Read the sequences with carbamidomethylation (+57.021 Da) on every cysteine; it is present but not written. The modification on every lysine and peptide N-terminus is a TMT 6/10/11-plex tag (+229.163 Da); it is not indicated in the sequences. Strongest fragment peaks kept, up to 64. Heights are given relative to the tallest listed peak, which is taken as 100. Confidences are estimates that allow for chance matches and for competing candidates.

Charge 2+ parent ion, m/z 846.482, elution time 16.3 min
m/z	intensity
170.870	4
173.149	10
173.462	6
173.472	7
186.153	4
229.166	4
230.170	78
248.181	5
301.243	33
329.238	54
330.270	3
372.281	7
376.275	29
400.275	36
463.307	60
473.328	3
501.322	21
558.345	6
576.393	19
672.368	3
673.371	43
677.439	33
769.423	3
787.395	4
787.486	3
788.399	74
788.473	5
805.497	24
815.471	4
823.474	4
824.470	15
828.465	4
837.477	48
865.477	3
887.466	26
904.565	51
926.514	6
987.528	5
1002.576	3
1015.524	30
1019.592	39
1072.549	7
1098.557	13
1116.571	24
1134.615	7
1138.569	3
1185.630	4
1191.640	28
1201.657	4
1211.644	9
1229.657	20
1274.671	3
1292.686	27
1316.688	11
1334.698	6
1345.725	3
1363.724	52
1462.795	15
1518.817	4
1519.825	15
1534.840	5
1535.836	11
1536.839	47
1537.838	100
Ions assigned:
230.170  whole tag
788.399  b6
463.307  y2
329.238  b1
1363.724  y11
904.565  y6
837.477  p-H2O²⁺
673.371  b5
1019.592  y7
400.275  b2
677.439  y4
301.243  a1
1015.524  b8
376.275  y1
1191.640  y9
1292.686  y10
887.466  b7
805.497  y5
1116.571  b9
501.322  b3
1229.657  b10
576.393  y3
1098.557  b9-H2O
1316.688  b11
1211.644  b10-H2O
372.281  a2
1134.615  y8
558.345  b4
788.473  y5-NH3
987.528  a8
1201.657  a10
1274.671  y10-H2O
473.328  a3
787.486  y5-H2O
1345.725  y11-H2O
Potential peptides:
  VATGDDVQTISK | 0.99
Modified residues: only the fixed ones
Formula: C67[13C]8H128N16[15N]2O25
Theoretical neutral mass: 1690.9507 Da
Cleavages seen: 11 of 11
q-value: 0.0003
Protein: Peptide transporter-like protein (CTHT_0062400, G0SE47)
Protein's organism: Chaetomium thermophilum
Residues the ladder does not order: none

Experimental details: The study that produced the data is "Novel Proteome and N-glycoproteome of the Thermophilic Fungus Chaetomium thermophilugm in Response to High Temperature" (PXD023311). The sample derives from Thermochaetoides thermophila. Sample details: strain: CGMCC 3.17990; material: mycelium; medium: CCM medium; time: 3 days growth; temperature: 30, 50 and 55 °C mixed in one TMT set; fraction: 13. The protein sample was treated with trypsin for digestion. Tandem mass spectra were obtained on Q Exactive Plus by means of HCD fragmentation.